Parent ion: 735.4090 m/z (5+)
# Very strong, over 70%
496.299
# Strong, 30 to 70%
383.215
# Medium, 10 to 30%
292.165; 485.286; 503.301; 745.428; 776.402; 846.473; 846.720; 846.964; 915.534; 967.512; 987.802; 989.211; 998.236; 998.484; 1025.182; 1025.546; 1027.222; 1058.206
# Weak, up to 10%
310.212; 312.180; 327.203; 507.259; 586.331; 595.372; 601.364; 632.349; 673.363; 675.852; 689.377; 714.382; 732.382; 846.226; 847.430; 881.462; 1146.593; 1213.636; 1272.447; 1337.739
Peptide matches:
* KYPIVWQGLLALKNDTAAVQLHFVSGNNVLAHR (confidence 0.90)
Modifications: none
Protein match: Msx2-interacting protein (Spen, Q62504)
Organism: Mus musculus
Observed mass: 3672.009 Da
Residues whose order the peaks leave open: K1-Y2, P3-V5, W6-A17, A18-L21, F23-V24, S25-N28, H32-R33
Peak labels: {"y2": 312.18, "y3": 383.22, "y4": 496.30, "y5": 595.37, "y9": 967.51, "y11": 1213.64, "y12(2+)": 675.85, "y16(2+)": 881.46, "b2": 292.17, "b5": 601.36, "internal PIV": 310.21, "internal NVL": 327.20}

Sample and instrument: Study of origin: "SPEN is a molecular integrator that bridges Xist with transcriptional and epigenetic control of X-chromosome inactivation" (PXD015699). The analysed material came from Mus musculus. Conditions of this sample: material: nuclear extract; extract: GFP-trap immunoprecipitate. Cleaved with trypsin. Fragmentation: HCD; instrument: Q Exactive HF-X.